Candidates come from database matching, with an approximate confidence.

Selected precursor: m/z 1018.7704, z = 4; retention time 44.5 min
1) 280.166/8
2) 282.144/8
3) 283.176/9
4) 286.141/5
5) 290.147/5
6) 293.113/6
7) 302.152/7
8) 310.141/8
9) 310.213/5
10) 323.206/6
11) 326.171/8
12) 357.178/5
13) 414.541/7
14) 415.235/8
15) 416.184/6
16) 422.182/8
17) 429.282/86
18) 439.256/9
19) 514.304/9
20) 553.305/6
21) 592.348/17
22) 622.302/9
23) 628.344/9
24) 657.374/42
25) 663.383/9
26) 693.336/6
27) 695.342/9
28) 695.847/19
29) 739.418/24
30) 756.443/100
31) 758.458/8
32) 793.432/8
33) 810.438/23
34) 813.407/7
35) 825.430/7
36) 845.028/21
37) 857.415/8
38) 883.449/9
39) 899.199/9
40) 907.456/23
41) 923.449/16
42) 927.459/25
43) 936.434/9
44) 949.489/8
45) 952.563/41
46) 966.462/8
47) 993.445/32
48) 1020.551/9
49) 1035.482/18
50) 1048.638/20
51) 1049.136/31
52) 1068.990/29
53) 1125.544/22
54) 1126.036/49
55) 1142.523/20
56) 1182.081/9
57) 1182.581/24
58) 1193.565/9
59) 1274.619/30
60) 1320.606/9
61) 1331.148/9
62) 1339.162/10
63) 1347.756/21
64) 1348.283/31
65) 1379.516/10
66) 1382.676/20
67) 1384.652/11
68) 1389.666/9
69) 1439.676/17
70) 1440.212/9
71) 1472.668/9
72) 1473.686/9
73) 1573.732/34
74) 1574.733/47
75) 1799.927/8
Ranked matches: {"KNPFGLVPVLENSQGQLIYESAITC[Carbamidomethyl]EYLDEAYPGKK picked at isotope +1": "65%", "KNPFGLVPVLEN[Deamidated]SQGQLIYESAITC[Carbamidomethyl]EYLDEAYPGKK": "20%"}
Source protein: Glutathione S-transferase omega-1 (GSTO1, P78417); Residues: 66-101; Taxon: Homo sapiens; Measured neutral mass: 4071.052 Da (M+1 peak)
Assigned peaks, assuming the first:
429.282  y4
592.348  y5
663.383  y6
907.456  y8
1020.551  y9
1472.668  y12
1573.732  y13
1068.990  y18^2+
1125.544  y19^2+
1182.081  y20^2+
1274.619  y22^2+
657.374  b6
756.443  b7
952.563  b9
739.418  b7-NH3
283.176  internal-PGK
293.113  internal-YE
302.152  internal-PFG
310.213  internal-LVP
357.178  internal-LEN
415.235  internal-PFGL
439.256  internal-PVLE
514.304  internal-PFGLV
1126.036  y19^2+ isotope
1182.581  y20^2+ isotope
1574.733  y13 isotope

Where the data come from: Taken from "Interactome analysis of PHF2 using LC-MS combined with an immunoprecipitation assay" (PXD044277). Organism of origin: Homo sapiens. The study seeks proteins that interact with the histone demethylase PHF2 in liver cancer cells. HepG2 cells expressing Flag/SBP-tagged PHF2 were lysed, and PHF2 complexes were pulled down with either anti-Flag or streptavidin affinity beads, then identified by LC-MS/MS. Recorded for this sample: strain: HepG2; material: cells; genotype: overexpression of Flag/SBP-tagged PHF2; extract: anti-Flag affinity pull-down; treatment: bait: Flag/SBP-PHF2. Cleaved with trypsin. Mass spectrometer: Q Exactive. Fragmentation method: HCD.